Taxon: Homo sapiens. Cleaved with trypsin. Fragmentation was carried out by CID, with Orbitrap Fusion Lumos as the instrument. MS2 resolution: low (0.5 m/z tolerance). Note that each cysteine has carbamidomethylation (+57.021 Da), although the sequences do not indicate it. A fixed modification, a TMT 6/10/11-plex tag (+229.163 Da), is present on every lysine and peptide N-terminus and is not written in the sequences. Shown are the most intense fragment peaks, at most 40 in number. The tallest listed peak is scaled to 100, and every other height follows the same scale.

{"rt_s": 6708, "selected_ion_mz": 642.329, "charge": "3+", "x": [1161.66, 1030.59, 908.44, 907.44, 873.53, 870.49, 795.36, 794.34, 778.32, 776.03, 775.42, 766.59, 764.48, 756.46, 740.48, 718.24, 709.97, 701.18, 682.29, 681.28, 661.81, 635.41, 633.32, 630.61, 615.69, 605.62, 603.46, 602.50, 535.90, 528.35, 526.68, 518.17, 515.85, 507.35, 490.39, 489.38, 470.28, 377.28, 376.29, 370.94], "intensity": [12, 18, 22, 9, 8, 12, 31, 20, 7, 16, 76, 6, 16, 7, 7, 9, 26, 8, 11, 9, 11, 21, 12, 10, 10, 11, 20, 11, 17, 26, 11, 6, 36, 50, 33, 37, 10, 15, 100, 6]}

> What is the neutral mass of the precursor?
Computed: 1923.965 Da. Method: (m/z − 1.00728) × 3.

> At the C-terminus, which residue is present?
Lysine, i.e. K.

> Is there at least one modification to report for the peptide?
Negative.

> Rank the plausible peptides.
1. ANLIDNCMEQMK (0.99)

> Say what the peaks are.
376.29 -> y1, 507.35 -> y2, 635.41 -> y3, 764.48 -> y4, 756.46 -> b5, 870.49 -> b6, 1030.59 -> b7, 515.85 -> b7^2, 1161.66 -> b8, 709.97 -> b10^2, 775.42 -> b11^2, 489.38 -> y2-H2O, 766.59 -> b11-H2O^2, 528.35 -> b3 or y6^2, 377.28 -> y1 isotope

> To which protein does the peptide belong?
Rotatin (RTTN, Q86VV8), residues 1883 to 1894.

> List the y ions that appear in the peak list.
y1, y2, y3 and y4.